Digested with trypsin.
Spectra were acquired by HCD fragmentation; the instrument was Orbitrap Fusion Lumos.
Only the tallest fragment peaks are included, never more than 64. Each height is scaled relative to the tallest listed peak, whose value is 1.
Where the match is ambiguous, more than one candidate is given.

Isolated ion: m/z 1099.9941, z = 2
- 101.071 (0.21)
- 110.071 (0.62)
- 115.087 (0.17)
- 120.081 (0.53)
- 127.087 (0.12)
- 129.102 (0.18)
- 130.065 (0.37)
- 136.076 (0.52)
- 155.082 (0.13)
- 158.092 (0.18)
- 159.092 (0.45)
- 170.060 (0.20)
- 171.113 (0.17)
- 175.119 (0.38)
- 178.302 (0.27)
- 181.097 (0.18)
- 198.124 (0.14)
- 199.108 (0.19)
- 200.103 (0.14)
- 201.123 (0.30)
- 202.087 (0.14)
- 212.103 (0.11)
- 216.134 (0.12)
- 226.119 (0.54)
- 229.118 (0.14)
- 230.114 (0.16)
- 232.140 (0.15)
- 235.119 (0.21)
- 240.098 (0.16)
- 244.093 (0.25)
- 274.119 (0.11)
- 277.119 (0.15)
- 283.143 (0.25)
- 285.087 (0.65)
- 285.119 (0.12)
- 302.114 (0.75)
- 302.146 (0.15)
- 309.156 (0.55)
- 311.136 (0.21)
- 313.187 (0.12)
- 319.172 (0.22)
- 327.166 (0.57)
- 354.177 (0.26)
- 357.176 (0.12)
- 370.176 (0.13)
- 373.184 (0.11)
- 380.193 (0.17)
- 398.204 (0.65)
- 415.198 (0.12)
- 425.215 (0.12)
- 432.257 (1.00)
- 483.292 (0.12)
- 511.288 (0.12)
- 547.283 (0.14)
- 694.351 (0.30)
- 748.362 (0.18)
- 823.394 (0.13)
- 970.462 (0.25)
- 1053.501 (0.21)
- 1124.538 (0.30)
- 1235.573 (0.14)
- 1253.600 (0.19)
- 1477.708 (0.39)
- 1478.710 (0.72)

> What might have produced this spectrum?
WDIQDPQQAM(ox)FEFDLSGR (almost certain, 99%)

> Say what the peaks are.
| m/z | ion |
|---|---|
| 432.257 | y4 |
| 302.114 | b2 |
| 120.081 | immonium F |
| 159.092 | immonium W |
| 1477.708 | y13-CH4SO |
| 175.119 | y1 |
| 694.351 | y6 |
| 1124.538 | y10-CH4SO |
| 354.177 | int(PQQ) |
| 970.462 | y8 |
| 319.172 | y3 |
| 101.071 | immonium Q |
| 1053.501 | y9-CH4SO |
| 158.092 | y1-NH3 |
| 302.146 | y3-NH3 |
| 232.140 | y2 |
| 547.283 | y5 |
| 823.394 | y7 |
| 357.176 | int(DIQ) |
| 415.198 | b3 |
| 425.215 | int(PQQA) |
| 274.119 | a2 |

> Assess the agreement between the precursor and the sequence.
The error is -0.1 ppm, given a calculated m/z of 1099.9942.

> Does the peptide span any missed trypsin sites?
Missed cleavages: none.